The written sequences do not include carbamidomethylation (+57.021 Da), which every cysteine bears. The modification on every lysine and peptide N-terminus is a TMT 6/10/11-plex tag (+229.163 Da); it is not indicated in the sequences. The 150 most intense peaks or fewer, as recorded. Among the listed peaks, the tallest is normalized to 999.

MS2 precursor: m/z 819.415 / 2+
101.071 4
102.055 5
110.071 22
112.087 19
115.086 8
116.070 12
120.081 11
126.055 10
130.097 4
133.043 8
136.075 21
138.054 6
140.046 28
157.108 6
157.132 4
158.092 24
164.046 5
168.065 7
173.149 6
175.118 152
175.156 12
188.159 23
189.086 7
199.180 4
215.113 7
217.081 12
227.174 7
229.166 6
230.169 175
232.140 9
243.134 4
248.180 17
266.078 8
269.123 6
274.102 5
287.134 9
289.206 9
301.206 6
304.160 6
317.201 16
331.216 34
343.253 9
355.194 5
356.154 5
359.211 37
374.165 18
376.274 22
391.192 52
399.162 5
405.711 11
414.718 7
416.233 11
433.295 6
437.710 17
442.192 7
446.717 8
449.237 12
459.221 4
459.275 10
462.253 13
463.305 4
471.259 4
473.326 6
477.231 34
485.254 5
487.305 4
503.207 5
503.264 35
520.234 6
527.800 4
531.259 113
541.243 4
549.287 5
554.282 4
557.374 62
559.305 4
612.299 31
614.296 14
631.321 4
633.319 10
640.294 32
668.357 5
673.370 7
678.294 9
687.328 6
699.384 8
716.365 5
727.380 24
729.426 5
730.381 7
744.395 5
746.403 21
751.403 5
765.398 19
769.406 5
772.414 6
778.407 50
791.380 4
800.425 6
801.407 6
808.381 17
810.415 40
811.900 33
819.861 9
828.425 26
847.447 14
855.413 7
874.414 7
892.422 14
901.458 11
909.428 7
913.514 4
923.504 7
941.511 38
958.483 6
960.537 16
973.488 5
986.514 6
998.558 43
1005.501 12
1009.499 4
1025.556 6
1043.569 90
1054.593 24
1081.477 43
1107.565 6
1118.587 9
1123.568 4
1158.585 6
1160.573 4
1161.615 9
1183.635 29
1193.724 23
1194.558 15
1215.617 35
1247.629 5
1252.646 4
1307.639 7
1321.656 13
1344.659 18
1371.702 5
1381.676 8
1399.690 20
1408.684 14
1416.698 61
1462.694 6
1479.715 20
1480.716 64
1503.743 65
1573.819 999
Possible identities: {"EGDM[+15.9949]LTLLESER": 0.99}
Modifications: oxidation on M4
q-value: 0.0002
Protein: Small ribosomal subunit protein eS28 (NEMVEDRAFT_v1g149719, A7T856)
Position in protein: 39-50
Peak assignments:
- y1, 175.118
- y2, 304.160
- y3, 391.192
- y4, 520.234
- y5, 633.319
- y6, 746.403
- y7, 847.447
- y8, 960.537
- y9, 1107.565
- y9²⁺, 554.282
- b1, 359.211
- b2, 416.233
- b3, 531.259
- b4, 678.294
- b5, 791.380
- b6, 892.422
- b7, 1005.501
- b8, 1118.587
- b9, 1247.629
- y1-H2O, 157.108
- y1-NH3, 158.092
- y2-NH3, 287.134
- y3-NH3, 374.165
- y4-NH3, 503.207
- y9-CH4SO, 1043.569
- y11-CH4SO, 1215.617
- b4-CH4SO, 614.296
- b5-CH4SO, 727.380
- b6-CH4SO, 828.425
- b6-H2O, 874.414
- b7-CH4SO, 941.511
- b8-CH4SO, 1054.593
- b9-CH4SO, 1183.635
- a1, 331.216
- a3, 503.264
- p-H2O²⁺, 810.415
- imm. E, 102.055
- imm. R-NH3, 112.087
- whole tag, 230.169

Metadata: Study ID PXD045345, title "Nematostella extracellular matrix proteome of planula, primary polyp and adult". In terms of species, the sample is from Nematostella vectensis. Mesoglea decellularized with N-lauryl-sarcosinate and water washes; proteins solubilized in 1 M DTT at 90 °C, TCA precipitated, SP3 trypsin digestion, TMT10plex labelling pooled as TMT9plex, offline high pH RP fractionation, LC-MS/MS on Q Exactive. Recorded for this sample: material: decellularized mesoglea (extracellular matrix). The proteins were cleaved with trypsin. The data come from Q Exactive.